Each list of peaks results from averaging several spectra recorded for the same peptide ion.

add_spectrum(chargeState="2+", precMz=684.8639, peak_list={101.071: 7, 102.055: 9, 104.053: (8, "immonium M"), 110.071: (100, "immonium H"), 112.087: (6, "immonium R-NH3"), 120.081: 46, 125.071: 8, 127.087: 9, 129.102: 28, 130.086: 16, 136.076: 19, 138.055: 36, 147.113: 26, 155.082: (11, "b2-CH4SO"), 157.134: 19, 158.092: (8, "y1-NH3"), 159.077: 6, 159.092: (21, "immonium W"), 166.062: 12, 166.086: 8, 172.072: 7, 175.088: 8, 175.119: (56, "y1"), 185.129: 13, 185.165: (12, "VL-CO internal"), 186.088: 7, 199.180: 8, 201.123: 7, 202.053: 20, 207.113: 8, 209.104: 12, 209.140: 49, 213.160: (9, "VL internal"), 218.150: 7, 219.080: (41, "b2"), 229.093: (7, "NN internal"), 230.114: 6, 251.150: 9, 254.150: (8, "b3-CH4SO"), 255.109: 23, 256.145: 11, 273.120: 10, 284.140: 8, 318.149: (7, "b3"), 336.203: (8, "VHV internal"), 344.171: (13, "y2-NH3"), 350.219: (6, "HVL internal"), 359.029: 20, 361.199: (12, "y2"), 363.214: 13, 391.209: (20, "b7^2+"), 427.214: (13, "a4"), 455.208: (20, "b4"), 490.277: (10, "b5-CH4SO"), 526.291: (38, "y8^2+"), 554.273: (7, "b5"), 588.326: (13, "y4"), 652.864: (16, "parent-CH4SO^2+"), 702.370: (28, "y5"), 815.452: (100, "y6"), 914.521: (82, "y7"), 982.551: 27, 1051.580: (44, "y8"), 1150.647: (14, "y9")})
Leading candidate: AM[Oxidation]VHVLNNIWR
Estimated confidence: 99%
Mods: oxidation on M2; Molecular formula: C61H97N19O15S; Theoretical neutral mass: 1367.7132 Da; Backbone bonds with an ion: 8 of 10; From protein: 2-isopropylmalate synthase (leuA, P09151); Residues: 491-501; Species: Escherichia coli

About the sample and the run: The sample material stems from Escherichia coli. Which fragmentation method? HCD.